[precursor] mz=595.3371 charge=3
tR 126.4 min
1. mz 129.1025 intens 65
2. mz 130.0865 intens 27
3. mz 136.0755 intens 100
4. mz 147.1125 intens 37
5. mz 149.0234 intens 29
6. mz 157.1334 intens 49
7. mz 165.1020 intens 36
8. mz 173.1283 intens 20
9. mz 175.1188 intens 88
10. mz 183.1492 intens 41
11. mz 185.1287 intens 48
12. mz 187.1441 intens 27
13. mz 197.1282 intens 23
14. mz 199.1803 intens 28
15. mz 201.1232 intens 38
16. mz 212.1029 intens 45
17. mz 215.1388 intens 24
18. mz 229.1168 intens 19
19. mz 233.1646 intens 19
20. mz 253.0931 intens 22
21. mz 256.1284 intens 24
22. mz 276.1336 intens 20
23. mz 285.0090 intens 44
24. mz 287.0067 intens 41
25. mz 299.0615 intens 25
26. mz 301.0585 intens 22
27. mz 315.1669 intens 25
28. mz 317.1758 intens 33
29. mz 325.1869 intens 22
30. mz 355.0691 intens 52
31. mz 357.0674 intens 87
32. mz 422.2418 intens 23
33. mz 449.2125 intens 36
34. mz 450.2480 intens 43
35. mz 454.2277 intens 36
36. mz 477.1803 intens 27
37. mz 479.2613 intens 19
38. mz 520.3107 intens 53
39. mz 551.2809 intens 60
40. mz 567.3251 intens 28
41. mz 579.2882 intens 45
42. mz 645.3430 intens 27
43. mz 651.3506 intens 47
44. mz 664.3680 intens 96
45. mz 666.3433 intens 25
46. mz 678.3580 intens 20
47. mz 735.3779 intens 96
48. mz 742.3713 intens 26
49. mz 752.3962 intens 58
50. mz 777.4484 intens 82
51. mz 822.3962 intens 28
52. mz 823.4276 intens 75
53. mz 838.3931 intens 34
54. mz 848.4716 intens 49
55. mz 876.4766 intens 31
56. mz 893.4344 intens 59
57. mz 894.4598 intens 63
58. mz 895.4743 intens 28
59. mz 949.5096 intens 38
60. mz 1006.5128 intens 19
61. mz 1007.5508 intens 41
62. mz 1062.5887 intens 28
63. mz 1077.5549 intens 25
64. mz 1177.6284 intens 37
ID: LPPNIEIIAATMSK[+57.0215]TK
ID confidence: 0.70
Next best: another sequence or form (confidence 0.30)
Measured neutral mass: 1782.989 Da
Marked peaks: {"147.1125": "y(1)", "520.3107": "y(4)", "651.3506": "y(5)", "752.3962": "y(6)", "823.4276": "y(7)", "894.4598": "y(8)", "1007.5508": "y(9)", "422.2418": "b(4)", "664.3680": "b(6)", "777.4484": "b(7)", "129.1025": "y(1)-H2O", "130.0865": "y(1)-NH3", "317.1758": "y(5)-H2O++", "735.3779": "y(6)-NH3", "876.4766": "y(8)-H2O", "183.1492": "a(2)", "325.1869": "internal PNI", "454.2277": "internal PNIE", "551.2809": "internal PPNIE"}

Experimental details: Sample from Schistosoma mansoni. Conditions of this sample: material: male posterior third (back end); time: adult, 45 days after mouse infection; sex: male. The peptides come from proteins digested with trypsin.